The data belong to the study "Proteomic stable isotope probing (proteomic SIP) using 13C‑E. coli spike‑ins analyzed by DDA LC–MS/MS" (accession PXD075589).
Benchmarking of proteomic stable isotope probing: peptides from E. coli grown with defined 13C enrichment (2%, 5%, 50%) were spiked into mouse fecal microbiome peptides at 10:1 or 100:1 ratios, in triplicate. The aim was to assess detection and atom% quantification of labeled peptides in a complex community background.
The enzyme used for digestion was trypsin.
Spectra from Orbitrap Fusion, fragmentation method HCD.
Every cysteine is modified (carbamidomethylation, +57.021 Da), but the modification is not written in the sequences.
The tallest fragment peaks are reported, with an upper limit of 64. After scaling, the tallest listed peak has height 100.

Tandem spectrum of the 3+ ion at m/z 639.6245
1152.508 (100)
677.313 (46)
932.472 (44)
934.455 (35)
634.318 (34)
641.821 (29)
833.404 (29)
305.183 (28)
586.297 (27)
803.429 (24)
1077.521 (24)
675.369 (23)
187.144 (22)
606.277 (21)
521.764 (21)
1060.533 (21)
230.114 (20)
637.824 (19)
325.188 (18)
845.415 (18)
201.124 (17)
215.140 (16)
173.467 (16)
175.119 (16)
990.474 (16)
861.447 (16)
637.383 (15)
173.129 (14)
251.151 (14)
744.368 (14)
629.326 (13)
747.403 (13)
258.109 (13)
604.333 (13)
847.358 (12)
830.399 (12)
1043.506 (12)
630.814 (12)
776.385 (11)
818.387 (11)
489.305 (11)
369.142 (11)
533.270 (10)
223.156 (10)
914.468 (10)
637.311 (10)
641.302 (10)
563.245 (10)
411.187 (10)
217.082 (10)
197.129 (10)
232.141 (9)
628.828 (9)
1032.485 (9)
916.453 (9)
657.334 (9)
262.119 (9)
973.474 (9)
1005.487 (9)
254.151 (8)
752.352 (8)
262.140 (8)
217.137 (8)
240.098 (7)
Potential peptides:
* ICHLNNCATGVATQDDK: near certain, 99%
PTMs: only the fixed ones | Formula: C76H125N25O29S2 | Calculated mass: 1915.8516 Da | Mass error: +0.0 ppm | Share of listed intensity explained: 17% | Bond coverage: 9 of 16 | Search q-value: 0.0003 | Measured neutral mass: 1915.852 Da
Fragment annotation: 677.313 -> y6; 934.455 -> y9; 833.404 -> y8; 606.277 -> y5; 776.385 -> y7; 411.187 -> b3; 916.453 -> y9-H2O; 1005.487 -> y10; 752.352 -> b6; 262.140 -> y2